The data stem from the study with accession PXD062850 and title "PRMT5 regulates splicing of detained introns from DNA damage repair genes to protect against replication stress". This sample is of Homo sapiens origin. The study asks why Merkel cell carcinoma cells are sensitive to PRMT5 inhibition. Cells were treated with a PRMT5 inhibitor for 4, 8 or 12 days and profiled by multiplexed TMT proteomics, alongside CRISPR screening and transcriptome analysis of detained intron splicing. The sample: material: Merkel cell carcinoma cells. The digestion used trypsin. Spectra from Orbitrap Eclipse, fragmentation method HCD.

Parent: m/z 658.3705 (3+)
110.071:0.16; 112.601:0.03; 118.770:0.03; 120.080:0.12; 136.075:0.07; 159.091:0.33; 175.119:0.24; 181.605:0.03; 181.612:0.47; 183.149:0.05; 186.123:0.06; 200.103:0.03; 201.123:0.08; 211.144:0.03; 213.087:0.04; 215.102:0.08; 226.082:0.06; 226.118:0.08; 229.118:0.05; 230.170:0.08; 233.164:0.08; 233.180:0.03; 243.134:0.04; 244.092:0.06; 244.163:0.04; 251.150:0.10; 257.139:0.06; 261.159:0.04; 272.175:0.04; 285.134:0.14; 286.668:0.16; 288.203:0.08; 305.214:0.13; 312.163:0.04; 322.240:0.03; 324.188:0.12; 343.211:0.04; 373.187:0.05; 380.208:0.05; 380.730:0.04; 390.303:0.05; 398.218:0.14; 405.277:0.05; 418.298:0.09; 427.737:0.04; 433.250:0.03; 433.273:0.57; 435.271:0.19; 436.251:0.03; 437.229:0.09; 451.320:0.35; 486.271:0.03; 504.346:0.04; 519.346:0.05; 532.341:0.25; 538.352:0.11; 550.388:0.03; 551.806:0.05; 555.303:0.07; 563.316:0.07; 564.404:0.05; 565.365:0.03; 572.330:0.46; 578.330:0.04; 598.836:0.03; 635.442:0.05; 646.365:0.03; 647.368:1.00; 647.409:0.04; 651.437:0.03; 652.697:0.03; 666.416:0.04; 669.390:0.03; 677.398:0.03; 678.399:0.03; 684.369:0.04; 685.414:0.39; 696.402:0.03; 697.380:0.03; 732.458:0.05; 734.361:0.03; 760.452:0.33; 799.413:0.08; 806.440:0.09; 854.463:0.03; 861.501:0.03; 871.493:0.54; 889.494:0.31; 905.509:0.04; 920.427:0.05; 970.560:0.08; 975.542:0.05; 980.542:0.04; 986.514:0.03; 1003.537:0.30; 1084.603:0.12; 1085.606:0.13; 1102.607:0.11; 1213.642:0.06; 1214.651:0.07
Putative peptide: [TMTpro]-QVDLENVWLHFIR (99%)
Modifications: a TMTpro tag on the N-terminus
Calculated mass: 1972.0855 Da
Error: +2.1 ppm
Matched intensity: 71%
Bond coverage: 12 of 12
Assignments:
110.071 → immonium H
120.080 → immonium F
159.091 → immonium W
175.119 → y1
201.123 → internal DL-CO
215.102 → internal VD
226.082 → internal EN-H2O
229.118 → internal DL
233.164 → internal FI-CO
243.134 → internal LE
244.092 → internal EN
251.150 → internal LH
257.139 → internal HF-CO
261.159 → internal FI
285.134 → internal HF
286.668 → y4++
288.203 → y2
305.214 → whole tag
343.211 → y5++
398.218 → internal LHF
405.277 → a1
427.737 → y6-NH3++
433.273 → b1
435.271 → y3
436.251 → y6++
437.229 → internal WLH
504.346 → a2
532.341 → b2
555.303 → y4-NH3
572.330 → y4
647.368 → b3
652.697 → p-NH3+++
685.414 → y5
732.458 → a4
760.452 → b4
854.463 → y6-NH3
861.501 → a5
871.493 → y6
889.494 → b5
970.560 → y7
975.542 → a6
986.514 → b6-NH3
1003.537 → b6
1084.603 → y8
1085.606 → y8 iso1
1102.607 → b7
1213.642 → y9
1214.651 → y9 iso1